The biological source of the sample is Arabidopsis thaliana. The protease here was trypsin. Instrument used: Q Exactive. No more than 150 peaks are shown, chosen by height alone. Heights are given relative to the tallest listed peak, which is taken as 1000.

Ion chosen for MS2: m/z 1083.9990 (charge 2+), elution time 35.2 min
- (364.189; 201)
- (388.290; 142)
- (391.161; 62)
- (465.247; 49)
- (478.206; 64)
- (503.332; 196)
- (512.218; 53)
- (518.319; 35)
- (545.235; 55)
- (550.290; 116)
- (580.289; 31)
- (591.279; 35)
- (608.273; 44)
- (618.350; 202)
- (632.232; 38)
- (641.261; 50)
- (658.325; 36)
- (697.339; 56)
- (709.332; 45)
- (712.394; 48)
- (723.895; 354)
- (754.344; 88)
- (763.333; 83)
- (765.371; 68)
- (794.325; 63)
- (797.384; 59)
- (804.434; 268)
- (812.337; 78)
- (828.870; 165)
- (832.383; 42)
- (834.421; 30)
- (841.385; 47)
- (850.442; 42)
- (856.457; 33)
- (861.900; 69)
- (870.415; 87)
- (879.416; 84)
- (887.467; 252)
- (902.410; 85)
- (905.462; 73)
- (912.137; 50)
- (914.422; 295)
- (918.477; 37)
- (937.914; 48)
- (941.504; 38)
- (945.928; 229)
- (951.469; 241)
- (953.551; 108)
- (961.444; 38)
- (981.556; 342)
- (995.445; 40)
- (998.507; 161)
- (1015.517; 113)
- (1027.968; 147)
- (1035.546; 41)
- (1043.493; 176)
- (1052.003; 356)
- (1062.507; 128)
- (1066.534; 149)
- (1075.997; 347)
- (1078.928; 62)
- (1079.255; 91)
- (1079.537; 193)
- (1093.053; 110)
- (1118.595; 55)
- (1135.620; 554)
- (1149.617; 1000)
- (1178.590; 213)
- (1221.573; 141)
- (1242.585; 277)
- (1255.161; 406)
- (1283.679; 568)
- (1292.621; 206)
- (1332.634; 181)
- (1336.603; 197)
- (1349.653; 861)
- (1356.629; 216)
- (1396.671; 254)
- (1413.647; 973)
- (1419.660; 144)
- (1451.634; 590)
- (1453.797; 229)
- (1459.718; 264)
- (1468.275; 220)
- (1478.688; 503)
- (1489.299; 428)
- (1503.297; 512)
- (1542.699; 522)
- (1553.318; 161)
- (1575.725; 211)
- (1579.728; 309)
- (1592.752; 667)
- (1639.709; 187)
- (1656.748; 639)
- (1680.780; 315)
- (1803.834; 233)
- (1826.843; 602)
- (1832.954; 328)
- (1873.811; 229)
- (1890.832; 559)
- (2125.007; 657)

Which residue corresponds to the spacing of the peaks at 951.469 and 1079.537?
A residue mass of 128.059, that of glutamine (Q), matches the observed gap of 128.068.

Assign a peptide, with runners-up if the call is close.
IYSFNEGNYQM(+15.99)WDDKLK (0.99)

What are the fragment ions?
b3 (364.189), y3 (388.290), int(FNE) (391.161), int(YSFN) (512.218), int(WDDK) (545.235), b5-NH3 (608.273), y5 (618.350), b6 (754.344), y12-NH3²⁺ (763.333), b7-NH3 (794.325), y6 (804.434), y13²⁺ (828.870), y14-CH4SO²⁺ (870.415), y7-CH4SO (887.467), y14²⁺ (902.410), y15²⁺ (945.928), y7 (951.469), precursor-CH4SO²⁺ (1052.003), y8-NH3 (1062.507), y8 (1079.537), y9-CH4SO (1178.590), y9 (1242.585), y11-CH4SO (1349.653), y10 (1356.629), y11 (1413.647), y12 (1542.699), y13-CH4SO (1592.752), y13-NH3 (1639.709), y13 (1656.748), y14 (1803.834), y15-CH4SO (1826.843), y15-NH3 (1873.811), y15 (1890.832)

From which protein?
Fructose-1,6-bisphosphatase 1, chloroplastic (CFBP1, P25851), residues 293 to 309 (shared; other genes: 1).

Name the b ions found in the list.
b3 and b6.